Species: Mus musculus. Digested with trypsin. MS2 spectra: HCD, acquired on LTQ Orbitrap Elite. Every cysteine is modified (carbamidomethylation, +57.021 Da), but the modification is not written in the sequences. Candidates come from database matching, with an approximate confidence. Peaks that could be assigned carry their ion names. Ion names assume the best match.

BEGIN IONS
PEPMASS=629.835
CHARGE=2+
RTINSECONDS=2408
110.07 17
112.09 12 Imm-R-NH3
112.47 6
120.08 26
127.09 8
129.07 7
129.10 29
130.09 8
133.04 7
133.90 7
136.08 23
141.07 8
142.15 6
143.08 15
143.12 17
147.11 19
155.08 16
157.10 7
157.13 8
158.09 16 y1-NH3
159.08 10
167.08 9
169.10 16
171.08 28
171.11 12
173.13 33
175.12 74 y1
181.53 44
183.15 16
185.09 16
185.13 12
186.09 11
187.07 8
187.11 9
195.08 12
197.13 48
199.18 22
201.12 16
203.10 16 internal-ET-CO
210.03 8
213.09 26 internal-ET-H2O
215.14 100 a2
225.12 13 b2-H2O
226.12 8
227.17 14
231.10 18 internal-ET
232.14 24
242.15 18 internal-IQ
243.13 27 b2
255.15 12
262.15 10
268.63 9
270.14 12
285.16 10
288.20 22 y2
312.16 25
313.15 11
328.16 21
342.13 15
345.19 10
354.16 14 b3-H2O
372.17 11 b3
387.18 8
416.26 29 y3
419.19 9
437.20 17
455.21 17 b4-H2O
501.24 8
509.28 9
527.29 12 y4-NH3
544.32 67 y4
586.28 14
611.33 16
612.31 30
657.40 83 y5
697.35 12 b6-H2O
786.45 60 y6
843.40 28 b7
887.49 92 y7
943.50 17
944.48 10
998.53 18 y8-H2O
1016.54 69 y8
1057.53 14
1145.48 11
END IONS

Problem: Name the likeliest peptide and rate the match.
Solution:
#1 ELETEIQQLR - firm

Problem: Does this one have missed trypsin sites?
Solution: Zero missed sites.

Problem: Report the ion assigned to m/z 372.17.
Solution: m/z: 372.17 | Ion: b3 | Description: the first 3 residues (ELE), charge 1+